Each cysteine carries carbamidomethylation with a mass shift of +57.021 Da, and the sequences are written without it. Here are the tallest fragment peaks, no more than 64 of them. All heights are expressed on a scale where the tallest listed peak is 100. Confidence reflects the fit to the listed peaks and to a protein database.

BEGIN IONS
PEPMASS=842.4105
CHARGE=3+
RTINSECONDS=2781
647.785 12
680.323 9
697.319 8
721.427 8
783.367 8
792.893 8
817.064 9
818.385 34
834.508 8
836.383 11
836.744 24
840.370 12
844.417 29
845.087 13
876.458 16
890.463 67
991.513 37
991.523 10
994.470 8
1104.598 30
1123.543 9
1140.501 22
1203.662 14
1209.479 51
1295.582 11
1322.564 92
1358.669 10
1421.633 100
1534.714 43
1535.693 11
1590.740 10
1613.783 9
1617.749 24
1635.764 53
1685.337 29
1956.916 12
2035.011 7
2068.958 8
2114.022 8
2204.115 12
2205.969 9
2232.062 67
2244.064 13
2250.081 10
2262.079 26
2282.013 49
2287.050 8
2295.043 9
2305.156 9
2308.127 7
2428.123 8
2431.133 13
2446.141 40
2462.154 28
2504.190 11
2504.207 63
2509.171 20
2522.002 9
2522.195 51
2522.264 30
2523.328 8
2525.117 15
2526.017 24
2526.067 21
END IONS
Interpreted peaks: 1421.633 (b13) | 1322.564 (b12) | 890.463 (y8) | 1635.764 (b15) | 1209.479 (b11) | 1534.714 (b14) | 991.513 (y9) | 818.385 (b15++) | 1104.598 (y10) | 1617.749 (b15-H2O) | 1203.662 (y11) | 680.323 (y6)
Peptide candidates: {"DHSSDHSSLENLVLTPLPDGTYK": "90%"}
Mods: none | Chemical formula: C109H169N29O40 | Calculated mass: 2524.2082 Da | Mass error: +0.6 ppm | Matched intensity: 38% | Bond coverage: 6 of 22 | Protein match: Uncharacterized protein (D1632_12735, A0A3M7L8Y0) | Protein positions: 81-103 | Measured neutral mass: 2524.210 Da | Residues whose order the peaks leave open: D1-N11, P16-L17, P18-K23

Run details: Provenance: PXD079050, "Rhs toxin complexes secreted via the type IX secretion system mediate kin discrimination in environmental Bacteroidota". The sample material stems from Chryseobacterium nematophagum. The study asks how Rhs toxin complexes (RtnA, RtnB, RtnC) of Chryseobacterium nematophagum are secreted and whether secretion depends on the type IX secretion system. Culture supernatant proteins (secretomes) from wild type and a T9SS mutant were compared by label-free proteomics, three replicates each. Sample details: material: culture supernatant (secreted proteins); time: overnight culture; extract: TCA precipitation. Proteolytic enzyme: trypsin. Measurements were performed with timsTOF HT as the instrument.